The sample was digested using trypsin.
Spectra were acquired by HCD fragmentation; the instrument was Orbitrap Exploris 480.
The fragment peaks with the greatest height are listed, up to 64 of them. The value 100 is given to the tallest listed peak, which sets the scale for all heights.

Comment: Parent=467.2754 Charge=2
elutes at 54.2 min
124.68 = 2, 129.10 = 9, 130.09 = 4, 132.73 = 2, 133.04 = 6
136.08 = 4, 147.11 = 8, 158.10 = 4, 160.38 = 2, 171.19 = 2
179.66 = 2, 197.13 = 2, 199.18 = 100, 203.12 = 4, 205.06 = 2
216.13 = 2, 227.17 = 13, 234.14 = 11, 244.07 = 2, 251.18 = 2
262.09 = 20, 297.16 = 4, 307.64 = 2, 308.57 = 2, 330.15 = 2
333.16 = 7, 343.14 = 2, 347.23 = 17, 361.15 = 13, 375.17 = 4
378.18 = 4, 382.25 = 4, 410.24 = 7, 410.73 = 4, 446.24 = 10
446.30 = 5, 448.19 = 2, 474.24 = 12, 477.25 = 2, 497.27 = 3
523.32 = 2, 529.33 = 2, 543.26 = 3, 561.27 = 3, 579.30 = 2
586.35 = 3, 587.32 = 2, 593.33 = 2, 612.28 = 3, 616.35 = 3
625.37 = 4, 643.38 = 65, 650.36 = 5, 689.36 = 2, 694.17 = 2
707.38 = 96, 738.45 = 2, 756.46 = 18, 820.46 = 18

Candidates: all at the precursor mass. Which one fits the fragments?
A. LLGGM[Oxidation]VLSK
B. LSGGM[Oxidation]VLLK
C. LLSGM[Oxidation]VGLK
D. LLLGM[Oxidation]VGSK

A fits best. The matched b and y ions number 11 for A, 4 for B, 5 for C and 7 for D.

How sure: very strong
Peak identities:
y1-H2O: 129.10
y1-NH3: 130.09
y1: 147.11
a2: 199.18
internal GM[Oxidation]: 205.06
y2-H2O: 216.13
b2: 227.17
y2: 234.14
internal GGM[Oxidation]: 262.09
y3: 347.23
internal GGM[Oxidation]V: 361.15
internal LGGM[Oxidation]: 375.17
y8^2: 410.73
y4: 446.30
b6-CH4SO: 523.32
y5-CH4SO: 529.33
y6-CH4SO: 586.35
b6: 587.32
y5: 593.33
y7-CH4SO: 643.38
y6: 650.36
y7-H2O: 689.36
y7: 707.38
y8-CH4SO: 756.46
y8: 820.46